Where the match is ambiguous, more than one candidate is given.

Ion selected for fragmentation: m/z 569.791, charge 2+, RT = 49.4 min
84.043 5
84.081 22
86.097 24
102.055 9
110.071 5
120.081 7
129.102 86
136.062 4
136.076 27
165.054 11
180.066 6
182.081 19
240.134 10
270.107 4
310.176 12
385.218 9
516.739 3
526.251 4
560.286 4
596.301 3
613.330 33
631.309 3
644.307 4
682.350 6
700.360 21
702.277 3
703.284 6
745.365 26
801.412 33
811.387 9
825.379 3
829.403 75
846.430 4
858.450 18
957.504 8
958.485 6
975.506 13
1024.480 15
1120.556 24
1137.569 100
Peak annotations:
829.403 → b7
613.330 → b5
801.412 → a7
136.076 → immonium Y
86.097 → immonium L/I
84.081 → immonium K-NH3
700.360 → b6
182.081 → y1
310.176 → y2
811.387 → b7-H2O
385.218 → b3
102.055 → immonium E
957.504 → b8
682.350 → b6-H2O
84.043 → immonium E-H2O
526.251 → y4
596.301 → b5-NH3
What it could be:
- RLDLDSEKY | firm, 99%
Mods: none | Monoisotopic mass: 1137.5666 Da | Intensity explained: 47% | Backbone bonds with an ion: 5 of 8 | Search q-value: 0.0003 | From protein: Sterile alpha motif domain-containing protein 9 (SAMD9, Q5K651) | Protein positions: 497-505 | Order not fixed by the main ion series: R1-D3, L4-D5

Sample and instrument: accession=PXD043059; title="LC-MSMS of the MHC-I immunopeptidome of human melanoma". The sample analysed here came from Homo sapiens. Conditions of this sample: extract: MHC class I immunoprecipitated peptides. Protease treatment was omitted before the peptides were measured. Mass spectrometer used: orbitrap.